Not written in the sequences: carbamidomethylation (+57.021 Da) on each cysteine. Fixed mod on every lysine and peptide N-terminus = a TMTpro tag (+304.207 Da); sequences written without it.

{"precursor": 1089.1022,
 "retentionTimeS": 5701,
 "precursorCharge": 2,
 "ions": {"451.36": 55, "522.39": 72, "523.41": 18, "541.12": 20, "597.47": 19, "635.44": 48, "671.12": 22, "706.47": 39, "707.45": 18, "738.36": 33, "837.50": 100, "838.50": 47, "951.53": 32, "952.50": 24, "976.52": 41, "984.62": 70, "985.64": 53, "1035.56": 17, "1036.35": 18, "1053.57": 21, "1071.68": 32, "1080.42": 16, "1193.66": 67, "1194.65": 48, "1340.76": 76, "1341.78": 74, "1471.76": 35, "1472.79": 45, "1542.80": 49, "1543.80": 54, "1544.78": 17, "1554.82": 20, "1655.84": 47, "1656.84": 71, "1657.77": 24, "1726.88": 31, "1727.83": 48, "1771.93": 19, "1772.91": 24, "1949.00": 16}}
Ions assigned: y1 +K = 451.36, y2 +A = 522.39, y3 +I = 635.44, y4 +A = 706.47, y6 +FM = 984.62, y9 +NEI = 1340.76, y9²⁺ = 671.12, y13 = 1771.93, b4 = 738.36, b6 +VN = 951.53, b8 +EI = 1193.66, b10 +FM = 1471.76, b11 +A = 1542.80, b12 +I = 1655.84, b13 +A = 1726.88, b5 or y5 = 837.50, y2 13C = 523.41, y4 13C = 707.45, b6 13C = 952.50, y6 13C = 985.64, b8 13C = 1194.65, y9 13C = 1341.78, b11 13C = 1543.80, y13 13C = 1772.91
Peptide matches:
  TSMNVNEIFMAIAK - 0.75
  TAM[Oxidation]NVNEIFMAIAK - 0.25
Precursor neutral mass: 2176.190 Da

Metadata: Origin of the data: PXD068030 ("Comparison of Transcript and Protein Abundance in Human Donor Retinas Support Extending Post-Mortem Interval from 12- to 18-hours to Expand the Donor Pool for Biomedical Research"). This one is from Homo sapiens. Recorded for this sample: material: retina (macular punch inferior to fovea); mixed in multiplex: post-mortem interval 12 h and 18 h, 7 donors; fraction: high pH fraction 34% acetonitrile. The protease here was trypsin. Peptides were fragmented with CID and the spectra were recorded on Orbitrap Eclipse. Low-resolution MS/MS; allow 0.5 m/z on fragment masses.